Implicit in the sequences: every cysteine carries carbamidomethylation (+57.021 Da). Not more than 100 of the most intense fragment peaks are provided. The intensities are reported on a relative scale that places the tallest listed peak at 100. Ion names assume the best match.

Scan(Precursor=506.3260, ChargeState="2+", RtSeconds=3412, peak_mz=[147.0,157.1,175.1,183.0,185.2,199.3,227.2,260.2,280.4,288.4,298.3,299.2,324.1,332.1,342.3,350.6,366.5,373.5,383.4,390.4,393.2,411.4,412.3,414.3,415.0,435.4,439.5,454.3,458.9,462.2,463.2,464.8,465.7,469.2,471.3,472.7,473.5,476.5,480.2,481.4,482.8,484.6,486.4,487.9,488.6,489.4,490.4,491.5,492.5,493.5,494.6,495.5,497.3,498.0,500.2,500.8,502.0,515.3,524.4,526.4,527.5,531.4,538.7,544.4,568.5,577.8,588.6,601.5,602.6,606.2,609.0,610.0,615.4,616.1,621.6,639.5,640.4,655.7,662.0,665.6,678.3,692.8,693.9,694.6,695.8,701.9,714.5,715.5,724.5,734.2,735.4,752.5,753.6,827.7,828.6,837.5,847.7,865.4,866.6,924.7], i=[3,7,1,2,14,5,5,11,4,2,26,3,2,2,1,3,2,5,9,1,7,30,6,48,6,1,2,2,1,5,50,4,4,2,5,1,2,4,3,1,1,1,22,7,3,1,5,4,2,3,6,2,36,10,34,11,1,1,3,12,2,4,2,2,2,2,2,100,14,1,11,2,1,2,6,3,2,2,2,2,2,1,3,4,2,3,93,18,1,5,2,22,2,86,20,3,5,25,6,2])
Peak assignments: y1 +K 147.0; y2 +I 260.2; y3 +L 373.5; y4 +L 486.4; y5 +D 601.5; y6 +L 714.5; y7 +L 827.7; y7²⁺ 414.3; y8²⁺ +P 463.2; b2 +SP 185.2; b3 +L 298.3; b4 +L 411.4; b5 +D 526.4; b6 +L 639.5; b7 +L 752.5; b8 +I 865.4; b3-H2O 280.4; b8-H2O 847.7; a2 157.1; a4 383.4; precursor-H2O²⁺ 497.3; b4+i 412.3; b5+i 527.5; y5+i 602.6; y6+i 715.5; b7+i 753.6; y7+i 828.6
Proposed sequence: SPLLDLLIK
How sure: confident
Modifications: none
Chemical formula: C48H86N10O13
Monoisotopic mass: 1010.6376 Da
Share of listed intensity explained: 72%
Bond coverage: 8 of 8
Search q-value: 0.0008
Order taken from the database: none

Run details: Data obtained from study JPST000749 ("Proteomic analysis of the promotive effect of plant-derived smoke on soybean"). The study uses proteomics to examine how plant-derived smoke promotes the growth of soybean. The sample: organism: Glycine max (soybean). The digestion used trypsin. Source instrument: LTQ Orbitrap. MS2 resolution: low (0.5 m/z tolerance).